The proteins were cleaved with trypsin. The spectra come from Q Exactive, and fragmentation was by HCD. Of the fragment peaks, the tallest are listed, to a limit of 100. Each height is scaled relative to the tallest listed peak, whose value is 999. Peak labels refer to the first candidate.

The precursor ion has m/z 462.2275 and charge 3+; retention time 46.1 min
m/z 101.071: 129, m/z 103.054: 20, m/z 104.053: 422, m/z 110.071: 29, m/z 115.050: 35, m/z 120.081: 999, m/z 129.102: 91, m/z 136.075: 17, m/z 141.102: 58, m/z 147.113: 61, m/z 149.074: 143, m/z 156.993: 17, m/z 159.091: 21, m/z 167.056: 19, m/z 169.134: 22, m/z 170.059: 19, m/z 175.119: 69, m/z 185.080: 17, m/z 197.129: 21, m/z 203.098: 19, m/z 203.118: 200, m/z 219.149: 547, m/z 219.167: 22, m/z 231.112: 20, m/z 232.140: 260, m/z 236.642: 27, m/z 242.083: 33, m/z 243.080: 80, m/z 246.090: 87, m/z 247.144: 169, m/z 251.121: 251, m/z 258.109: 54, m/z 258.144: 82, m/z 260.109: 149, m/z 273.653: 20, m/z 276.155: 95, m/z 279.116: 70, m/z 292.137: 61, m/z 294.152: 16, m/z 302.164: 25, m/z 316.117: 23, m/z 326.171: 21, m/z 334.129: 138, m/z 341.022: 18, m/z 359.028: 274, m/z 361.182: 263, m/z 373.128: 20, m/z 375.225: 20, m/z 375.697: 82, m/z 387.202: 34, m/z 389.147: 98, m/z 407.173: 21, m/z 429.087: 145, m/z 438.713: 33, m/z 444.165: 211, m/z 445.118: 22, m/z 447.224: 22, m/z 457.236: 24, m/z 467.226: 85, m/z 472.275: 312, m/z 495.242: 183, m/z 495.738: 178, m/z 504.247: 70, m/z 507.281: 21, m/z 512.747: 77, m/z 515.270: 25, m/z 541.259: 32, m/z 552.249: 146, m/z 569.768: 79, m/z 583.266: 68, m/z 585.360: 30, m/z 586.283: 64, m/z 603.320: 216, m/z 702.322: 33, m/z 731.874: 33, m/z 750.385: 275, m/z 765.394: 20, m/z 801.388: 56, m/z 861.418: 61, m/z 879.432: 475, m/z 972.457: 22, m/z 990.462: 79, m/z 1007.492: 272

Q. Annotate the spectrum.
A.
- 175.119: y1
- 232.140: y2
- 361.182: y3
- 603.320: y4
- 302.164: y4++
- 750.385: y5
- 375.697: y5++
- 879.432: y6
- 1007.492: y7
- 504.247: y7++
- 569.768: y8++
- 247.144: b2
- 512.747: b7++
- 861.418: y6-H2O
- 990.462: y7-NH3
- 495.242: y7-H2O++
- 495.738: y7-NH3++
- 219.149: a2
- 251.121: internal FM-CO
- 258.109: internal QE
- 279.116: internal FM
- 389.147: internal MQE
- 407.173: internal FMQ
- 101.071: immonium Q
- 104.053: immonium M
- 120.081: immonium F

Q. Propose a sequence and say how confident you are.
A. VFMQEFK[GG]EGR (0.99)

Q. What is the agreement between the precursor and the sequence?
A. Referenced to the computed m/z of 462.2274, the error is +0.1 ppm.

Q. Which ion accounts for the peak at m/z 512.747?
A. Peak at m/z 512.747, assigned b7++: the first 7 residues (VFMQEFK), charge 2+.

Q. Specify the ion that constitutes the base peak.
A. m/z 120.081 represents immonium F, namely the immonium ion of phenylalanine.